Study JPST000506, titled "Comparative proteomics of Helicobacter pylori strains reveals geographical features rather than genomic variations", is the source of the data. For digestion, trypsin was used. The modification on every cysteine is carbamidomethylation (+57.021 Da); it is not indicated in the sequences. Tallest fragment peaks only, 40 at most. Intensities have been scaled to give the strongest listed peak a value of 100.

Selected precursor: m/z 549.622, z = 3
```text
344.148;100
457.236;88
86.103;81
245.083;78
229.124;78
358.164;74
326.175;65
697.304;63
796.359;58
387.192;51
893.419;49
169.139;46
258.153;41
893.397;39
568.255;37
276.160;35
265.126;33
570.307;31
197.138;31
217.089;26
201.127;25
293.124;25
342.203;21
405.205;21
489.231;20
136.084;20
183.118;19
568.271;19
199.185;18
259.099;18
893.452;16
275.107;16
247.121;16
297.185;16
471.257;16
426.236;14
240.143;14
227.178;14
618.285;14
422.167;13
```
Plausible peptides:
  IDEVLIAPVEYEEK (prob. 99%)
Modifications: none; Cleavages seen: 10 of 13; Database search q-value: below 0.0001; Neutral mass: 1645.844 Da; Residues whose order the peaks leave open: I1-D2, I6-A7, E13-K14
Peak assignments: internal LI-CO 199.185, a2 201.127, internal LI 227.178, b2 229.124, internal DE 245.083, y2-H2O 258.153, y2 276.160, internal PVE 326.175, internal EVL 342.203, internal DEV 344.148, b3 358.164, y3-H2O 387.192, y3 405.205, b4 457.236, internal PVEY 489.231, y4 568.255, b5 570.307, internal PVEYE 618.285, y5 697.304, y6 796.359, y7 893.419